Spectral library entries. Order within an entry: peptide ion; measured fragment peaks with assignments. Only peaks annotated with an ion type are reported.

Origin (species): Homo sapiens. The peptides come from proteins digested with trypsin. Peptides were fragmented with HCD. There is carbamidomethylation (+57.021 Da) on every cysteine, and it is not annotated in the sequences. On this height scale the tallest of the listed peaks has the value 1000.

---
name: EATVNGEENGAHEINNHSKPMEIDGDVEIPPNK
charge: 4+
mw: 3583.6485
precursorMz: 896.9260
mz_array: [455.2639, 1062.1650, 284.1258, 1024.1554, 383.1955, 302.1367, 173.1296, 173.0933, 201.0883, 1056.4937, 1553.7694, 568.3486, 358.2110, 968.5137, 183.0775, 1083.5396, 1309.0986, 697.3909, 201.1244, 893.1734, 438.2380, 1128.8719, 796.4598, 437.2542, 1095.1968, 892.9221, 1257.1211, 892.6748, 919.1180, 1325.6815, 1196.6212, 1005.1384, 1308.6321]
intensity_array: [1000, 304, 271, 188, 168, 167, 163, 138, 135, 132, 129, 111, 104, 103, 98, 90, 83, 81, 67, 61, 58, 57, 53, 46, 41, 41, 37, 36, 35, 34, 33, 33, 33]
assignment: ["y4", "y29+++", "b3-H2O", "y28+++", "b4-H2O", "b3", "int(TV-CO)", "a2", "b2", "b20-NH3++", "y14", "y5", "y3", "y9", "b2-H2O", "y10", "b24++", "y6", "int(TV)", "precursor-NH3++++ 2nd isotope", "y4-NH3", "y31+++", "y7", "y4-H2O", "y30+++", "precursor-NH3++++ isotope", "y22++", "precursor-NH3++++", "y25+++", "y12", "y11", "y27+++", "y12-NH3"]
Assignment confidence: almost certain, 99%